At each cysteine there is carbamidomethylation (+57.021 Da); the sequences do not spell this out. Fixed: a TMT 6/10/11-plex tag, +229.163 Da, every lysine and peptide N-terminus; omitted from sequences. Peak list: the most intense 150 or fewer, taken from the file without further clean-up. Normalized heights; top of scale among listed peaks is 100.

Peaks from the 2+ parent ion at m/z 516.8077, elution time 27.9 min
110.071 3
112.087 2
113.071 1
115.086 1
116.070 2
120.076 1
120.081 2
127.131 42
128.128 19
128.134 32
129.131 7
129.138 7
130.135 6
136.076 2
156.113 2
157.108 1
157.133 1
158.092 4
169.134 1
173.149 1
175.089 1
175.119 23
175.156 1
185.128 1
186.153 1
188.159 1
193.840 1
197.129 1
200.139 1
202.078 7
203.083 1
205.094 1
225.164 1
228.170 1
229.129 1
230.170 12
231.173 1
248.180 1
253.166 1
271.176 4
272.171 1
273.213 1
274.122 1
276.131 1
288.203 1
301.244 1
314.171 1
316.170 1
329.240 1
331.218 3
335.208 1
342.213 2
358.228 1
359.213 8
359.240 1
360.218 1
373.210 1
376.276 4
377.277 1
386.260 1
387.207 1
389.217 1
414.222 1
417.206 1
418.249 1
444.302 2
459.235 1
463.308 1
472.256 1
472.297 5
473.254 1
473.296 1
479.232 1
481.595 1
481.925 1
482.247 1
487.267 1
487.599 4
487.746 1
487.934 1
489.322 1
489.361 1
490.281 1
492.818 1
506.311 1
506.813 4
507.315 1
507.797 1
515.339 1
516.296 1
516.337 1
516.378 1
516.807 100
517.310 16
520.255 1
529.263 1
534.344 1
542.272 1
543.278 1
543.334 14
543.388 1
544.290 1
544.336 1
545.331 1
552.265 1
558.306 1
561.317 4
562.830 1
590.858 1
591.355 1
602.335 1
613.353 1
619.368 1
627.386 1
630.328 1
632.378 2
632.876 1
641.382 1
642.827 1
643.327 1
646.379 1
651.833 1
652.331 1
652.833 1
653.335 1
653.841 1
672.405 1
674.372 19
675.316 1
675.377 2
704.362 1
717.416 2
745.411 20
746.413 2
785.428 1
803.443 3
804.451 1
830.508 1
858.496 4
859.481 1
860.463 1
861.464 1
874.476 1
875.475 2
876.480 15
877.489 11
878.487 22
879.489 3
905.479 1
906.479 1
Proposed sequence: EIAMALR
Chance of being right: 99%
Modifications: only the fixed ones
Mass error: +0.8 ppm
Intensity explained: 73%
Backbone bonds with an ion: 6 of 6
Observed mass: 1031.601 Da
Residues whose order the peaks leave open: none
Peak annotations: precursor(2+) (516.81), tag reporter (127.13), tag reporter (128.13), y1 (175.12), b5 (745.41), b4 (674.37), tag reporter (128.13), precursor(2+) isotope (517.31), b3 (543.33), tag ion (230.17), b1 (359.21), tag reporter (129.13), tag reporter (129.14), tag reporter (130.14), b2 (472.30), y2-NH3 (271.18), y1-NH3 (158.09), y5 (561.32), b6 (858.50), a1 (331.22), b5 isotope (746.41), a5 (717.42), immonium R-NH3 (112.09), b4 isotope (675.38), y3-NH3 (342.21), a2 (444.30), IA-CO internal (157.13), y4 (490.28), a4 (646.38), precursor-H2O(2+) (507.80), IA internal (185.13), y3 (359.24), IAMA internal (387.21), AM internal (203.08), AMA internal (274.12), y4-NH3 (473.25), IAM internal (316.17), b3 isotope (544.34), y1-H2O (157.11), b2 isotope (473.30), y2 (288.20), tag ion isotope (231.17), y5-NH3 (544.29), b1 isotope (360.22), AM-CO internal (175.09)

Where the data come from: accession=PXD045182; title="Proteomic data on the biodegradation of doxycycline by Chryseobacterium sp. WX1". Origin (species): Chryseobacterium sp. P567. Recorded for this sample: strain: WX1; material: cells; time: 24 h; medium: doxycycline degradation medium. The enzyme used for digestion was trypsin. MS instrument: Orbitrap Exploris 480 | fragmentation: HCD.